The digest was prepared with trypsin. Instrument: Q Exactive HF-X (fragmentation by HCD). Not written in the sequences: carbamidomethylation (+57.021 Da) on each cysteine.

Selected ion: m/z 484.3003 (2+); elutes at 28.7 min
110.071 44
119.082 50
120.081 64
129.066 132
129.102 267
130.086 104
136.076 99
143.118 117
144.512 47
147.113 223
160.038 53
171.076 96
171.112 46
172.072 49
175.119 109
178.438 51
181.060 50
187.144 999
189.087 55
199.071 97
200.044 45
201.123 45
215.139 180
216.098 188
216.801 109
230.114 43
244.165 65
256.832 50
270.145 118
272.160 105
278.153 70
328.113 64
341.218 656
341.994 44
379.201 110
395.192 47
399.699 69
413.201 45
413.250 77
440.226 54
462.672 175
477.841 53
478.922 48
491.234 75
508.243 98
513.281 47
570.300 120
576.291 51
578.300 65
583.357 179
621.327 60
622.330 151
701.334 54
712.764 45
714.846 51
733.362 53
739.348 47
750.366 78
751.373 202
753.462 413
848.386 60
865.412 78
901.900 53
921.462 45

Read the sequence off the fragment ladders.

The neutral mass is 966.586 Da for the 2+ precursor at m/z 484.3003.

y series, read from the C-terminus, beginning at water plus a proton (19.018):
y1 147.113: +128.095 = K
y2 244.165: +97.052 = P
y3 341.218: +97.053 = P
y? 583.357: +242.139 = a gap consistent with E + L/I, or K + N
y? 753.462: +170.105 = a gap consistent with A + V, or G + L/I
Beyond the last y ion, up to the whole peptide (MH+): 214.13 = a gap consistent with L/I + T

b-ion series, N-terminus onward, starting at 1.007 (a proton):
b2 215.139: +214.132 = a gap consistent with L/I + T
b3 272.160: +57.021 = G

From b 272.160, y 583.357 and the neutral mass: 113.08 = L/I

Sequence with mass gaps: <gap 214.132>GL<gap 242.139>PPK. Each L may be isoleucine.

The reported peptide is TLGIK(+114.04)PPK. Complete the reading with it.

214.132 Da is TL, whose residues add up to 214.132.
242.139 Da is K(+114.04), whose residues add up to 242.138.
The peptide's calculated mass is 966.586 Da.

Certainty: 99%
Marked peaks: 147.113 -> y1, 244.165 -> y2, 341.218 -> y3, 583.357 -> y4, 753.462 -> y6, 215.139 -> b2, 272.160 -> b3, 129.102 -> y1-H2O, 130.086 -> y1-NH3, 187.144 -> a2, 143.118 -> int LG-CO, 171.112 -> int LG, 413.250 -> int GIK(+114.04)
Further peaks fit a co-eluting peptide: TNELETMK/2 at m/z 483.23, with 216.098 -> b2, 278.153 -> y2, 379.201 -> y3, 508.243 -> y4, 621.327 -> y5, 750.366 -> y6